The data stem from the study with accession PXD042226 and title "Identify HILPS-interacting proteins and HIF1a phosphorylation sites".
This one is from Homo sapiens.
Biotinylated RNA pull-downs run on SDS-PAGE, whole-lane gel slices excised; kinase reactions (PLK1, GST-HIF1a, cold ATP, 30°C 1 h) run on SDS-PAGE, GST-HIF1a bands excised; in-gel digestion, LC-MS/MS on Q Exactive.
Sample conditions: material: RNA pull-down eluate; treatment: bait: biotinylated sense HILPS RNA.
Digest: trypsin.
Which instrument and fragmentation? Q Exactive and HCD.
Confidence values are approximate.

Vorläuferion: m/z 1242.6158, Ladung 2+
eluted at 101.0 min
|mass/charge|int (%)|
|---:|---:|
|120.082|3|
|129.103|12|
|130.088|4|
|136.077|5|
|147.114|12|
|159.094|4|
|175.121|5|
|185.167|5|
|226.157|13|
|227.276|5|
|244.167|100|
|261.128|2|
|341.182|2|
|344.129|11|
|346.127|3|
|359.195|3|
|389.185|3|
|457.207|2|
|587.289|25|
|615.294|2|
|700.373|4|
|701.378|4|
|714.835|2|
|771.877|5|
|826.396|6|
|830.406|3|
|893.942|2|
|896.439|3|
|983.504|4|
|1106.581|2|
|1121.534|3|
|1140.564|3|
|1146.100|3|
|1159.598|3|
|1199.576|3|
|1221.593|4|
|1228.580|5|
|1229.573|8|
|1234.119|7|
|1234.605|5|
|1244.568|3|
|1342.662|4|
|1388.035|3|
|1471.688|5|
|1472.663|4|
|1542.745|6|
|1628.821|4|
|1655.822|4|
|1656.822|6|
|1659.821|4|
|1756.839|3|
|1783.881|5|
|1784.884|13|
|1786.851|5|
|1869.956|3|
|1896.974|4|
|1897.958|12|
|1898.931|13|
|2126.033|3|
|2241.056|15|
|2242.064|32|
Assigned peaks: none made
Match: unidentified